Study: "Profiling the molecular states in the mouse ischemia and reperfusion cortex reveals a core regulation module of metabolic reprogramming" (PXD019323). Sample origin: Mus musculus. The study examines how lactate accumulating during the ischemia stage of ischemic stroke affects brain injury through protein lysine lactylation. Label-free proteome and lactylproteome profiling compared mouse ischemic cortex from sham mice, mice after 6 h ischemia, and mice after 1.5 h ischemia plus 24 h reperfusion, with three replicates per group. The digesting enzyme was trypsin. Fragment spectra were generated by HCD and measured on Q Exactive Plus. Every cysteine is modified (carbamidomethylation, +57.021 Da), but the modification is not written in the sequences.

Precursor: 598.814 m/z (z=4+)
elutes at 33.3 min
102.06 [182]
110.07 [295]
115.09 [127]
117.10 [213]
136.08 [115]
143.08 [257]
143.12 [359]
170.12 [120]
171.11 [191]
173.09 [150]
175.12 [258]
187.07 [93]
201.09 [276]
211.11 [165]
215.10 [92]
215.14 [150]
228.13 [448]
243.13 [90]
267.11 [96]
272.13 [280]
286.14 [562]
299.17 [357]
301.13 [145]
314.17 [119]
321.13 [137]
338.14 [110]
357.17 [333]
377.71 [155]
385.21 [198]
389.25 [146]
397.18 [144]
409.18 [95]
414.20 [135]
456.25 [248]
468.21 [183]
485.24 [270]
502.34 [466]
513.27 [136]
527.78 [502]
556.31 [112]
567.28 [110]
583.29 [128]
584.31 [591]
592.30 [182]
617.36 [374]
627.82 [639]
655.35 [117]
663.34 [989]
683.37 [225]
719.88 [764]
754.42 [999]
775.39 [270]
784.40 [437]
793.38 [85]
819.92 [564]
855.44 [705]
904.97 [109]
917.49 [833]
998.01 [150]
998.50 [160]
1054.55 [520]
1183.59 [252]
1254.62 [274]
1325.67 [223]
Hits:
  VQAVDAVAAELAAEHYHDIK[hydroxyisobutyryl]R | 0.90
Chemical formula: C105H166N30O34
Calculated mass: 2391.2183 Da
Intensity explained: 83%
Cleavages seen: 18 of 20
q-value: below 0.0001
Protein: Spectrin beta chain (Sptbn2, Q68FG2)
Position in protein: 481-501
Measured neutral mass: 2391.227 Da
Peak assignments:
102.06 [182] (Imm-E)
110.07 [295] (Imm-H)
115.09 [127] (internal AA-28)
117.10 [213] (n/a)
136.08 [115] (Imm-Y)
143.08 [257] (internal AA)
143.12 [359] (internal AV-28)
170.12 [120] (n/a)
171.11 [191] (internal AV)
173.09 [150] (internal AE-28)
175.12 [258] (y1)
187.07 [93] (internal DA)
201.09 [276] (internal AE)
211.11 [165] (b2-17)
215.10 [92] (internal VD)
215.14 [150] (internal EL-28)
228.13 [448] (b2)
243.13 [90] (internal EL)
267.11 [96] (internal EH)
272.13 [280] (internal AAE)
286.14 [562] (internal AVD)
299.17 [357] (b3)
301.13 [145] (internal HY)
314.17 [119] (internal AEL)
321.13 [137] (n/a)
338.14 [110] (internal AEH)
357.17 [333] (n/a)
377.71 [155] (y5^2)
385.21 [198] (internal VDAV)
389.25 [146] (y2)
397.18 [144] (n/a)
409.18 [95] (internal AAEH)
414.20 [135] (internal QAVD)
456.25 [248] (n/a)
468.21 [183] (n/a)
485.24 [270] (n/a)
502.34 [466] (y3)
513.27 [136] (b5)
527.78 [502] (y7^2)
556.31 [112] (a6)
567.28 [110] (b6-17)
583.29 [128] (y8-18^2)
584.31 [591] (b6)
592.30 [182] (y8^2)
617.36 [374] (y4)
627.82 [639] (y9^2)
655.35 [117] (n/a)
663.34 [989] (y10^2)
683.37 [225] (b7)
719.88 [764] (y11^2)
754.42 [999] (n/a)
775.39 [270] (y12-18^2)
784.40 [437] (y12^2)
793.38 [85] (n/a)
819.92 [564] (b16^2)
855.44 [705] (y14^2)
904.97 [109] (y15^2)
917.49 [833] (y6)
998.01 [150] (y17^2)
998.50 [160] (n/a)
1054.55 [520] (y7)
1183.59 [252] (y8)
1254.62 [274] (y9)
1325.67 [223] (y10)